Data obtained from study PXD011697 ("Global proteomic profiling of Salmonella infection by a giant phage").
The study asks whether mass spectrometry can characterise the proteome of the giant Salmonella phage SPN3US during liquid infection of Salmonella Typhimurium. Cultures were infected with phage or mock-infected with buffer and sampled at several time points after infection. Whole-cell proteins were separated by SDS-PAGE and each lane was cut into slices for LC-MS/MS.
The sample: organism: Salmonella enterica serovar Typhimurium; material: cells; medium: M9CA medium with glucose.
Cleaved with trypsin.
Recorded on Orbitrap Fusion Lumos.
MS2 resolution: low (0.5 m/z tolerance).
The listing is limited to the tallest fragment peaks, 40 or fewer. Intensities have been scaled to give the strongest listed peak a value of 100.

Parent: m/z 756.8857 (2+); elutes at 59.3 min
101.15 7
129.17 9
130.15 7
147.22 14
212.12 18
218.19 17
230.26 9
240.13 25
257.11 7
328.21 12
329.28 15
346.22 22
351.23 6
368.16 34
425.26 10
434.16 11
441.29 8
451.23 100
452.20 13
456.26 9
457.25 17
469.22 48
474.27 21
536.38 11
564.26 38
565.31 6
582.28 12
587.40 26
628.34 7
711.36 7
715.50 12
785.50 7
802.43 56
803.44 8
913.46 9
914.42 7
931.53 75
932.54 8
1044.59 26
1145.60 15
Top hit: (pyro)-QQQTLESQLQQAK
Match probability: 0.99
Precursor error: -0.8 ppm
Intensity explained: 89%
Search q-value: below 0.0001
Assigned peaks: {"y1-H2O": 129.17, "y1": 147.22, "a2": 212.12, "y2": 218.19, "b2": 240.13, "y3-H2O": 328.21, "y3-NH3": 329.28, "y3": 346.22, "b3-NH3": 351.23, "b3": 368.16, "a4": 441.29, "b4-H2O": 451.23, "y4-H2O": 456.26, "y4-NH3 or y8-H2O++": 457.25, "b4": 469.22, "y4": 474.27, "b5-H2O": 564.26, "b5": 582.28, "y5": 587.40, "y11-H2O++": 628.34, "b6": 711.36, "y6": 715.50, "y7-NH3": 785.50, "y7": 802.43, "y7 iso1": 803.44, "y8-H2O": 913.46, "y8": 931.53, "y8 iso1": 932.54, "y9": 1044.59, "y10": 1145.60}